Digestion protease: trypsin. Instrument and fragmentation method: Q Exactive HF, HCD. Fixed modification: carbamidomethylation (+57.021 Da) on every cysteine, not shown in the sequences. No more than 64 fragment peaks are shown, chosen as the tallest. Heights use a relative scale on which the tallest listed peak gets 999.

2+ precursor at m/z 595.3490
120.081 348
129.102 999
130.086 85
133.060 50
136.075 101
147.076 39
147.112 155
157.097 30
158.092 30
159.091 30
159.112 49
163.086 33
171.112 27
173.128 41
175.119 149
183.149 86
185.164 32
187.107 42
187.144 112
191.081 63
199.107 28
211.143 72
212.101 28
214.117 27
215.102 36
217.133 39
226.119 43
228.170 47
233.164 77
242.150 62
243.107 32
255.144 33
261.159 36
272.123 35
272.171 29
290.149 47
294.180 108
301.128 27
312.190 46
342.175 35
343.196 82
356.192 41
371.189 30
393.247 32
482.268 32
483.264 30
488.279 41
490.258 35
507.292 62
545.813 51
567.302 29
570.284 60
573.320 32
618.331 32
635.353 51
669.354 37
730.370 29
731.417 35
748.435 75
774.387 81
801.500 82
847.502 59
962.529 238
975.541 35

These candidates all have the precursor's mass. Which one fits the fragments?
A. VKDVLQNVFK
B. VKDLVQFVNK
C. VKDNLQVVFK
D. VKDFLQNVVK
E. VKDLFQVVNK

VKDVLQNVFK, choice A.

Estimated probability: 99%
Assigned peaks: 147.112 y1; 294.180 y2; 393.247 y3; 507.292 y4; 635.353 y5; 748.435 y6; 847.502 y7; 962.529 y8; 545.813 y9²⁺; 228.170 b2; 343.196 b3; 129.102 y1-H2O; 130.086 y1-NH3; 211.143 b2-NH3; 342.175 int(QNV); 356.192 int(LQN); 120.081 imm. F